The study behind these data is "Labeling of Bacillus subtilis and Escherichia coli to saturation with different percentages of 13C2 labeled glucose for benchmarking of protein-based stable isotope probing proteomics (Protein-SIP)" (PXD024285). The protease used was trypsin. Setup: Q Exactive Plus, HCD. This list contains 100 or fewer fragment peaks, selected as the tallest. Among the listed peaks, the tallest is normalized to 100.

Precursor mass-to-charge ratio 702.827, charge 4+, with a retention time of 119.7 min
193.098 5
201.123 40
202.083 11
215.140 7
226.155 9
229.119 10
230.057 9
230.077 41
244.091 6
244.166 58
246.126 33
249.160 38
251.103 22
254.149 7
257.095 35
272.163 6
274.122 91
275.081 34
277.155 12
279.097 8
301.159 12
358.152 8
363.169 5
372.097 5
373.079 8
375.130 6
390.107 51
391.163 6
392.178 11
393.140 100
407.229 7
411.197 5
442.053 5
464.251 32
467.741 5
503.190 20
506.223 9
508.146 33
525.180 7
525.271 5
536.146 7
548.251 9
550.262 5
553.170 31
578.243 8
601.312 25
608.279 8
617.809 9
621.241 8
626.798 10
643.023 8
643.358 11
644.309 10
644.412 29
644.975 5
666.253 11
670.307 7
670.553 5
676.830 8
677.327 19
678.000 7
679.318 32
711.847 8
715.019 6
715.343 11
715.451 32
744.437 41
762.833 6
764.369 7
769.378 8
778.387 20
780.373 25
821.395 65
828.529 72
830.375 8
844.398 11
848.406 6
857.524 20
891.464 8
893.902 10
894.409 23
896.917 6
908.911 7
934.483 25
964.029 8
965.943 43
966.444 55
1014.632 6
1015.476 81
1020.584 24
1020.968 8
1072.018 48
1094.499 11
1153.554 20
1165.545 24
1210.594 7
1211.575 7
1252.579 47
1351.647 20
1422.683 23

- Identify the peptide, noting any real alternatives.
  IC(cam)NDYIVNEQHAVSAC(cam)LGYHGYPK
Confidence: 0.99
Close rivals: none found

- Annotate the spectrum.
  int. ND-CO	202.083
y2-H2O	226.155
int. ND	230.077
int. NE	244.091
y2	244.166
a2	246.126
int. YI-CO	249.160
int. DY-CO	251.103
b2	274.122
int. C(cam)N	275.081
int. YI	277.155
int. DY	279.097
y5++	301.159
int. GYH	358.152
int. C(cam)ND	390.107
int. DYI	392.178
int. NDY	393.140
y3	407.229
y7++	411.197
y4	464.251
y8++	467.741
b4	503.190
int. NDYI	506.223
int. C(cam)NDY	553.170
y5	601.312
y11++	626.798
y17+++	644.309
b5	666.253
y18+++	677.327
y13++	711.847
y19+++	715.019
y6	764.369
y20+++	769.378
y14++	780.373
y7	821.395
y15++	844.398
y16++	908.911
y8	934.483
y17++	965.943
y17++ M+1	966.444
y18++	1015.476
y19++	1072.018
y9	1094.499
y20++	1153.554
y10	1165.545
y11	1252.579
y12	1351.647
y13	1422.683